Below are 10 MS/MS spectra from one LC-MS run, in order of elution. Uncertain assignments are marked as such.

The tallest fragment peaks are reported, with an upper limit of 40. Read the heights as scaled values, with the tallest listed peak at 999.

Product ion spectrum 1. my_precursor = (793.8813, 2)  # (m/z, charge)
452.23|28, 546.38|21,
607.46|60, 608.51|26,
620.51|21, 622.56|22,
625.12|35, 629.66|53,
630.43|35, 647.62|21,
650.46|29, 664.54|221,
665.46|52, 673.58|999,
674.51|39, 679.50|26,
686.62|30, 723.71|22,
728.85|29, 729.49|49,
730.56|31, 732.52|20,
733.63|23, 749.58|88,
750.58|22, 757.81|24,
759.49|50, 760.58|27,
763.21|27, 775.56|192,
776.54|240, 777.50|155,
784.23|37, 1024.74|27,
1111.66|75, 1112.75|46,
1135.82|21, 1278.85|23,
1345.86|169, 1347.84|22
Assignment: IQPHSGSQANDAAYK
Estimated confidence: favoured, 80%
Other contenders: none of these - outside chance, 20%
Fragment assignments: 452.23 is y4; 546.38 is b5-NH3; 620.51 is b6; 625.12 is y12++; 664.54 is y6-NH3 or y13-H2O++; 673.58 is y13++; 679.50 is a7; 1024.74 is y10; 1111.66 is y11; 1112.75 is y11 13C; 1135.82 is b11; 1345.86 is y13

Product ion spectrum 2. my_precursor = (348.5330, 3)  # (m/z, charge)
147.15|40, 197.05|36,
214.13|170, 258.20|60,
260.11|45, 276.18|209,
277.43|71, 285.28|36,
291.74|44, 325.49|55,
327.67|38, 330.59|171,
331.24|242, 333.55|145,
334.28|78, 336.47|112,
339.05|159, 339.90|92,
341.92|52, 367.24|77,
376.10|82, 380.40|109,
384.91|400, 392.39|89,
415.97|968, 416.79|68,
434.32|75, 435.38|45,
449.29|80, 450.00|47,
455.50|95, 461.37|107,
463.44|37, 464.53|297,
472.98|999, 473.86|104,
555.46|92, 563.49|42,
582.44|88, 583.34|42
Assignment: VNAVLRDEK
Estimated confidence: secure, 99%
Modified residues: none
Precursor mass error: +0.1 ppm
Order not fixed by the main ion series: L5-D7
Fragment assignments: 147.15 is y1; 197.05 is b2-NH3; 214.13 is b2; 258.20 is y2-H2O; 276.18 is y2; 285.28 is b3; 330.59 is y5++; 380.40 is y6++; 384.91 is b7++; 415.97 is y7++; 449.29 is b8++; 472.98 is y8++

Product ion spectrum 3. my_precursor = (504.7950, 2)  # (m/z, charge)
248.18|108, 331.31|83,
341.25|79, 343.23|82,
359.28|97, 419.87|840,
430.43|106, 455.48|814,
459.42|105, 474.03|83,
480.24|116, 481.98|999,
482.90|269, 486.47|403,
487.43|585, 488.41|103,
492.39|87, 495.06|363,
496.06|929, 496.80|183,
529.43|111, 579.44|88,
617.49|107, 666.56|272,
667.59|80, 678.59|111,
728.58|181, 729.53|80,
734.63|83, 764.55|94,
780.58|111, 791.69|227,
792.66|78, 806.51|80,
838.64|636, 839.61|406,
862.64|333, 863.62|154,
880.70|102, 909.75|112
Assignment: VAGDHVVLAK
Estimated confidence: secure, 99%
Modified residues: none
Precursor mass error: -0.9 ppm
Order not fixed by the main ion series: G3-D4
Fragment assignments: 331.31 is y3; 343.23 is b4; 419.87 is y8++; 430.43 is y4; 455.48 is y9++; 480.24 is b5; 496.06 is p-H2O++; 529.43 is y5; 579.44 is b6; 666.56 is y6; 667.59 is y6 13C; 678.59 is b7; 764.55 is y7-NH3; 791.69 is b8; 792.66 is b8 13C; 838.64 is y8; 839.61 is y8 13C; 862.64 is b9; 863.62 is b9 13C; 909.75 is y9

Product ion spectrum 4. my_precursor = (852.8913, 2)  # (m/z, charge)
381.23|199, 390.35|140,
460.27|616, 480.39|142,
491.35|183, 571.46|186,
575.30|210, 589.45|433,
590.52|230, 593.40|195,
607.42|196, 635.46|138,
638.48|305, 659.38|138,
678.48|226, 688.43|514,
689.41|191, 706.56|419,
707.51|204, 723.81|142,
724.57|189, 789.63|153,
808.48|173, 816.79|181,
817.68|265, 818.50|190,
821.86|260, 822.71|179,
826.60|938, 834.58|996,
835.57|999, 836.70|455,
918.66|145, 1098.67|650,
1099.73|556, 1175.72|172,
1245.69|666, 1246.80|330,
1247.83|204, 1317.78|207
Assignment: (cam)-AMQAAEQETVEPDTK
Estimated confidence: uncertain, 45%
Other contenders: AM(cam)QAAEQETVEPDTK - outside chance, 20%; none of these - outside chance, 35%
Fragment assignments (best match): 571.46 is y5-H2O; 589.45 is y5; 659.38 is b6; 688.43 is y6; 689.41 is y6 13C; 723.81 is y13++; 789.63 is y7; 918.66 is y8; 1098.67 is b10-H2O; 1099.73 is b10-H2O 13C; 1175.72 is y10; 1245.69 is b11; 1317.78 is y12

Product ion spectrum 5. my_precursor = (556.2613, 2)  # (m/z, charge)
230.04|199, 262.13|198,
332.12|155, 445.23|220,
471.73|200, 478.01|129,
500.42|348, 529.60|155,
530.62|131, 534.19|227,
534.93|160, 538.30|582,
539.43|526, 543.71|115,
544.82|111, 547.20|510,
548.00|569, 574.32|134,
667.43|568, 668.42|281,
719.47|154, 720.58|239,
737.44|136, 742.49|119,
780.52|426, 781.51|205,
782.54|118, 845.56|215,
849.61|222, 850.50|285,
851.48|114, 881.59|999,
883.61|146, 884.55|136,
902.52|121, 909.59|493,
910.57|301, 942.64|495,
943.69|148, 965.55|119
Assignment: SDELEYIDK
Estimated confidence: secure, 99%
Modified residues: none
Precursor mass error: -0.0 ppm
Order not fixed by the main ion series: S1-D2
Fragment assignments: 262.13 is y2; 332.12 is b3; 445.23 is b4; 538.30 is y4; 547.20 is p-H2O++; 574.32 is b5; 667.43 is y5; 668.42 is y5 13C; 737.44 is b6; 780.52 is y6; 781.51 is y6 13C; 850.50 is b7; 851.48 is b7 13C; 909.59 is y7; 910.57 is y7 13C; 965.55 is b8

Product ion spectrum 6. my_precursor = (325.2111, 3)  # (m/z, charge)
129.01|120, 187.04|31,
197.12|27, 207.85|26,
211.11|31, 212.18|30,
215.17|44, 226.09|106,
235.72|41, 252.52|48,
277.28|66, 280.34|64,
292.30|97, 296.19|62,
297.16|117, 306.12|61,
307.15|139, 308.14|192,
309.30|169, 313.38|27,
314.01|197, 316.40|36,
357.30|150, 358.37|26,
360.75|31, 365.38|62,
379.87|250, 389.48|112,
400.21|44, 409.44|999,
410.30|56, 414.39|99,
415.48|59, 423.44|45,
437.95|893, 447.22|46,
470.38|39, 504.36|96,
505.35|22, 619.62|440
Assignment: VPLH(cam)LPLK
Estimated confidence: uncertain, 55%
Other contenders: (cam)-VPLHLPLK - outside chance, 15%; none of these - outside chance, 30%
Fragment assignments (best match): 129.01 is y1-H2O; 197.12 is b2; 235.72 is y4++; 292.30 is b3-H2O or y7+++; 357.30 is y3; 358.37 is y3 13C; 389.48 is y6++; 414.39 is b7++; 437.95 is y7++; 470.38 is y4; 504.36 is b4; 505.35 is b4 13C

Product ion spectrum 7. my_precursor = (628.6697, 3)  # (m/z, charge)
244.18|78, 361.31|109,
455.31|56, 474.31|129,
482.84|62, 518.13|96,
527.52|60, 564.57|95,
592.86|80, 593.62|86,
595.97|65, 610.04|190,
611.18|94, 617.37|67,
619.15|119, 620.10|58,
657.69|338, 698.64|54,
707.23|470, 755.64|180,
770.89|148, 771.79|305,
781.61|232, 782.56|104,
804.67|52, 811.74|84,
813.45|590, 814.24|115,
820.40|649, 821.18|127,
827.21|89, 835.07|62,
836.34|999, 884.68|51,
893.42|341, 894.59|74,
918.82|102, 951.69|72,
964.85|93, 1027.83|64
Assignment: VNEEVEIIGLKE(cam)EPTK
Estimated confidence: uncertain, 40%
Other contenders: VNEEVEIIGLK(cam)EEPTK - outside chance, 20%; VNEEVE(cam)IIGLKEEPTK - outside chance, 5%; VNEEVEIIGLKEE(cam)PTK - outside chance, 5%; none of these - outside chance, 30%
Fragment assignments (best match): 474.31 is y4; 527.52 is y9-H2O++; 592.86 is y10++; 595.97 is y15+++; 657.69 is y11++; 707.23 is y12++; 770.89 is b13++; 771.79 is y13++; 813.45 is b7; 827.21 is y14-H2O++; 836.34 is y14++; 893.42 is y15++

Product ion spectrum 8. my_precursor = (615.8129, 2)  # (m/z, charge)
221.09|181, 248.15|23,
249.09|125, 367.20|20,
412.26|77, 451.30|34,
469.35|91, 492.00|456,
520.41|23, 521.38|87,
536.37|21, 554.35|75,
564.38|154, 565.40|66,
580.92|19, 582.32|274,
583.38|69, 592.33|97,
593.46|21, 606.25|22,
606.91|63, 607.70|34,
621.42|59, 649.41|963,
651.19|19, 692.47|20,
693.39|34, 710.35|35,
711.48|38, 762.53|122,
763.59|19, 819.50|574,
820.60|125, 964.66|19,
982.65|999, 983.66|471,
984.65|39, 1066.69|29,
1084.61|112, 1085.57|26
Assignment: TFYGIGAC(cam)LTK
Estimated confidence: secure, 99%
Modified residues: carbamidomethylation on C8
Precursor mass error: -0.2 ppm
Order not fixed by the main ion series: T1-F2, C8-L9
Fragment assignments: 221.09 is a2; 248.15 is y2; 249.09 is b2; 412.26 is b3; 451.30 is b4-H2O; 469.35 is b4; 492.00 is y9++; 521.38 is y4; 554.35 is a5; 564.38 is b5-H2O; 582.32 is b5; 583.38 is b5 13C; 592.33 is y5; 593.46 is y5 13C; 606.91 is p-H2O++; 621.42 is b6-H2O; 649.41 is y6; 692.47 is b7-H2O; 693.39 is b7-NH3; 710.35 is b7; 762.53 is y7; 763.59 is y7 13C; 819.50 is y8; 820.60 is y8 13C; 964.66 is y9-H2O; 982.65 is y9; 983.66 is y9 13C; 1066.69 is b10-H2O; 1084.61 is b10; 1085.57 is b10 13C

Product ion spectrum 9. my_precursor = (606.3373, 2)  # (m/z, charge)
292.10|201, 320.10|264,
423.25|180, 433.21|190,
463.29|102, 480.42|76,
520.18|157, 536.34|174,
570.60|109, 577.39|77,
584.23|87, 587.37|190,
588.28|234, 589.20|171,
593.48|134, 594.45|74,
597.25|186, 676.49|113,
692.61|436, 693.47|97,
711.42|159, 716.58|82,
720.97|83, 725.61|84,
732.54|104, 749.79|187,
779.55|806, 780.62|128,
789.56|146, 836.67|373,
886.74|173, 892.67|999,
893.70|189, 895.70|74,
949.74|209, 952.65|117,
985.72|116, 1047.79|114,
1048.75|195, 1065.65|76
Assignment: (cam)-DFLSGVLYIK
Estimated confidence: uncertain, 60%
Other contenders: D(cam)FLSGVLYIK - outside chance, 10%; none of these - outside chance, 30%
Fragment assignments (best match): 292.10 is a2; 320.10 is b2; 423.25 is y3; 433.21 is b3; 520.18 is b4; 536.34 is y4; 577.39 is b5; 597.25 is p-H2O++; 676.49 is b6; 692.61 is y6; 693.47 is y6 13C; 779.55 is y7; 780.62 is y7 13C; 789.56 is b7; 892.67 is y8; 893.70 is y8 13C; 952.65 is b8; 1065.65 is b9

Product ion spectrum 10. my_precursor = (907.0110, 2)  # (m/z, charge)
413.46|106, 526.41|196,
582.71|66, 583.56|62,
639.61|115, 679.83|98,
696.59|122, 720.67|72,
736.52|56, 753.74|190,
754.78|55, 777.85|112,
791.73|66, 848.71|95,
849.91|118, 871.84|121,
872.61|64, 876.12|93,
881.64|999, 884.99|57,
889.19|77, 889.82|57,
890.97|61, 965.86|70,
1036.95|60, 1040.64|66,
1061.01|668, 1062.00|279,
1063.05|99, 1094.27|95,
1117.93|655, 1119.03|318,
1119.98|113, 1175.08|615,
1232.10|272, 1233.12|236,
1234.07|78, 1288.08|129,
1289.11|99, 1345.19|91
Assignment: (cam)-LLEILNPTAATMDILK
Estimated confidence: outside chance, 35%
Other contenders: LLE(cam)ILNPTAATMDILK - outside chance, 5%; none of these - uncertain, 60%
Fragment assignments (best match): 413.46 is b3; 526.41 is b4; 639.61 is b5; 720.67 is y6; 736.52 is b6-NH3; 753.74 is b6; 754.78 is b6 13C; 791.73 is y7; 1061.01 is y10; 1062.00 is y10 13C; 1175.08 is y11; 1288.08 is y12; 1289.11 is y12 13C

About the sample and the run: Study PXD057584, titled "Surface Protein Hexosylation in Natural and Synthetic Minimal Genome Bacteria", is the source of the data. Organisms in this study: Mycoplasmoides genitalium G37 and Mycoplasma mycoides subsp. capri str. GM12. Stationary-phase cells grown in SP4 with maltose, PBS-washed, osmotically lysed, membranes pelleted at 36,000 x g; Rapigest, reduction/alkylation, trypsin/Lys-C digest, C18 cleanup; nanoLC C18 on Orbitrap Velos Pro, top-18 CID DDA. The sample: strain: JCVI-Syn3A; material: membrane-enriched cell fraction; genotype: synthetic minimal genome; medium: SP4 medium with 3 mg/mL maltose; time: stationary phase; extract: trypsin/Lys-C digest, C18 cleanup. Digestion of the proteins employed trypsin. What were the spectra measured on? LTQ Orbitrap Velos Pro. Fragment m/z values are accurate only to about 0.5.